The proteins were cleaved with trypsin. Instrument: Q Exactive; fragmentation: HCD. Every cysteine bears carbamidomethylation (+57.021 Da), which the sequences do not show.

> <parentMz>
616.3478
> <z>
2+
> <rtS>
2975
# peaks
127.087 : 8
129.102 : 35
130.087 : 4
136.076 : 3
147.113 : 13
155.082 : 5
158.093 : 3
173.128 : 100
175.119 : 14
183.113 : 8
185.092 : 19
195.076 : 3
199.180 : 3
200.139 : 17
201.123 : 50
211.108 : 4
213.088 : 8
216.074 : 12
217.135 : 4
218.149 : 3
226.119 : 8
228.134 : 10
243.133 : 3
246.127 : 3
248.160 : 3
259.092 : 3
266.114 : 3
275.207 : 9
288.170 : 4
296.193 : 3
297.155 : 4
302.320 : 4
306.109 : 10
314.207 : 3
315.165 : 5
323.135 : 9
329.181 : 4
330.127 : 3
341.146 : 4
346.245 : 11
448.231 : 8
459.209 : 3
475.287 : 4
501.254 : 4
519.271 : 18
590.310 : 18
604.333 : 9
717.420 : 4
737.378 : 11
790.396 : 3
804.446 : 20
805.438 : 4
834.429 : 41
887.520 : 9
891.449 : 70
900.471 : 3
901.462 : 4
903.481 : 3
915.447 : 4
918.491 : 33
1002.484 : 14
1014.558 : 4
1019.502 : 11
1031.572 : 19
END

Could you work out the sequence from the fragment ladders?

For precursor m/z 616.3478 and charge 2+: neutral mass 1230.681 Da.

The y-ion series, read from the C-terminus, with a start of 19.018 (water plus a proton):
y1 147.113: +128.095 = K
y2 275.207: +128.094 = K
y3 346.245: +71.038 = A
y4 475.287: +129.042 = E
y5 604.333: +129.046 = E
y6 717.420: +113.087 = L/I
y7 804.446: +87.026 = S
y8 918.491: +114.045 = N
y9 1031.572: +113.081 = L/I
How far from the last y ion to MH+? 200.12 = a gap that fits L/I + S, or T + V (order open)

Beginning at a proton (1.007), read the b ions from the N-terminus:
b2 201.123: +200.116 = a gap that fits L/I + S, or T + V (order open)
b3 314.207: +113.084 = L/I

Combined: [200.116 Da]LNSLEEAKK. These steps give only the mass of each gap. L = Leu or Ile.

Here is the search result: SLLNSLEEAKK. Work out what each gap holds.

200.116 Da is SL, whose residues add up to 200.116.
Peptide mass: 1230.682 Da (calculated).

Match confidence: 99%
Ions assigned:
y1-18	129.102
y1-17	130.087
y1	147.113
a2	173.128
b2-18	183.113
int AK	200.139
b2	201.123
int LN	228.134
int LE	243.133
int EE	259.092
y2	275.207
b3-18	296.193
int LNS-18	297.155
b3	314.207
int LNS	315.165
int EAK	329.181
int EEA	330.127
y3	346.245
int SLEE	459.209
y4	475.287
y5	604.333
y6	717.420
y7	804.446
y8-18	900.471
y8-17	901.462
y8	918.491
y9	1031.572